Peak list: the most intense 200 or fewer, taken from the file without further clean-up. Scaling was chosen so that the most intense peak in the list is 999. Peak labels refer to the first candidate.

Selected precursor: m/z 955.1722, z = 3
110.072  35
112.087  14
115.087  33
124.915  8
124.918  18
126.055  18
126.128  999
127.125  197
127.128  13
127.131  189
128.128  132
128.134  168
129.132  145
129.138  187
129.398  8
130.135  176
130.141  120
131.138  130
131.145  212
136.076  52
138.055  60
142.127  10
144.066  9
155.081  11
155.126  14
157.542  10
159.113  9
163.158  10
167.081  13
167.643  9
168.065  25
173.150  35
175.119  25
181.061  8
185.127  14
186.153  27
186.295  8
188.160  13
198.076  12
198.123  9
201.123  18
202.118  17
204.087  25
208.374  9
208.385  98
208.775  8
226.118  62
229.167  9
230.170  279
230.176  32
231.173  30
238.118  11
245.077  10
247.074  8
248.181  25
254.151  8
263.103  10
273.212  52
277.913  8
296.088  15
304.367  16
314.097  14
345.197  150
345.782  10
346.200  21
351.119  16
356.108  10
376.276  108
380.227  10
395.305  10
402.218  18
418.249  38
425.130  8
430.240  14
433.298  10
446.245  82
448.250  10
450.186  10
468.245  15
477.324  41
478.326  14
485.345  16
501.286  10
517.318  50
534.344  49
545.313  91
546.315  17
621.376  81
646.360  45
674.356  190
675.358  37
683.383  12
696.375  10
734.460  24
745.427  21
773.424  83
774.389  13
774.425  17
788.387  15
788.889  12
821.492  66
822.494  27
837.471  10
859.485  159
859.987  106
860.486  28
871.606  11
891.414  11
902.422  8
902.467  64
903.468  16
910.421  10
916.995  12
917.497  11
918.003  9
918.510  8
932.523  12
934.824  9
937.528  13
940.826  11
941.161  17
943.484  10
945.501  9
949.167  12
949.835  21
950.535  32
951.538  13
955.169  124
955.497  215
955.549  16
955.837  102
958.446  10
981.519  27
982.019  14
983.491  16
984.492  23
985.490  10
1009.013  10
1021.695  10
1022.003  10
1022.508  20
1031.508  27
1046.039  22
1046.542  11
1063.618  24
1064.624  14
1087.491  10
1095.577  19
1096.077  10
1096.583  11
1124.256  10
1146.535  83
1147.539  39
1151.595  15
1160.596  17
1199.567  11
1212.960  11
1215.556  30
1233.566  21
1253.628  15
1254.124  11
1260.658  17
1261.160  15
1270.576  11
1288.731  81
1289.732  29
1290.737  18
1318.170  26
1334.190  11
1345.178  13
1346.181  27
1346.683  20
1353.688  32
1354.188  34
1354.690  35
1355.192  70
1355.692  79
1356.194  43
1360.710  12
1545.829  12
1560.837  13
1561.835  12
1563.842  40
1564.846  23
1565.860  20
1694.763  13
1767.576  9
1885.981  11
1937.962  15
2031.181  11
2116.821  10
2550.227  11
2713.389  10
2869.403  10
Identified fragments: 376.276 y1, 477.324 y2, 534.344 y3, 621.376 y4, 734.460 y5, 821.492 y6, 950.535 y7, 1063.618 y8, 1288.731 y10, 859.485 y14(2+), 916.995 y15(2+), 981.519 y16(2+), 1046.039 y17(2+), 1095.577 y18(2+), 345.197 b1, 446.245 b2, 545.313 b3, 674.356 b4, 773.424 b5, 902.467 b6, 1031.508 b7, 1146.535 b8, 1233.566 b9, 788.387 b12(2+), 1022.003 b16(2+), 932.523 y7-H2O, 1215.556 b9-H2O, 418.249 a2, 517.318 a3, 646.360 a4, 745.427 a5, 949.167 parent-H2O(3+), 955.169 parent(3+), 198.123 internal-PQ-CO, 201.123 internal-TV, 226.118 internal-PQ, 245.077 internal-ED, 430.240 internal-SVSR, 468.245 internal-PQLE, 112.087 immonium R-NH3, 230.170 cleaved tag, 126.128 reporter, 127.125 reporter, 127.128 reporter, 127.131 reporter, 128.128 reporter, 128.134 reporter, 129.132 reporter, 129.138 reporter, 130.135 reporter, 130.141 reporter, 131.138 reporter, 131.145 reporter, 231.173 cleaved tag M+1, 346.200 b1 M+1, 478.326 y2 M+1, 546.315 b3 M+1, 675.358 b4 M+1, 774.425 b5 M+1, 788.889 b12(2+) M+1, 822.494 y6 M+1, 859.987 y14(2+) M+1, 860.486 y14(2+) M+2, 903.468 b6 M+1, 917.497 y15(2+) M+1, 918.003 y15(2+) M+2, 918.510 y15(2+) M+3, 951.538 y7 M+1, 955.497 parent(3+) M+1, 955.837 parent(3+) M+2, 982.019 y16(2+) M+1, 1022.508 b16(2+) M+1, 1046.542 y17(2+) M+1, 1064.624 y8 M+1, 1096.077 y18(2+) M+1, 1096.583 y18(2+) M+2, 1147.539 b8 M+1, 1289.732 y10 M+1, 1290.737 y10 M+2
Putative peptide: [TMT6plex]-DTVEVEEDSVSRPQLESLSGTK[TMT6plex] - very strong
Modified residues: a TMT 6/10/11-plex tag on the N-terminus and a TMT 6/10/11-plex tag on K22; Molecular formula: C115[13C]8H205N29[15N]2O46; Calculated monoisotopic mass: 2862.4864 Da; Bond coverage: 18 of 21; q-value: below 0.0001; Protein match: Probable helicase senataxin (SETX, Q7Z333); Position in protein: 1527-1548; Species: Homo sapiens; Neutral mass: 2862.495 Da; Stretches of unproven order: V10-R12, P13-Q14

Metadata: The sample was obtained from Homo sapiens. Recorded for this sample: run type: fraction series; material: cells; fraction: 2. Proteins were proteolysed with trypsin. Instrument and fragmentation method: Q Exactive HF, HCD.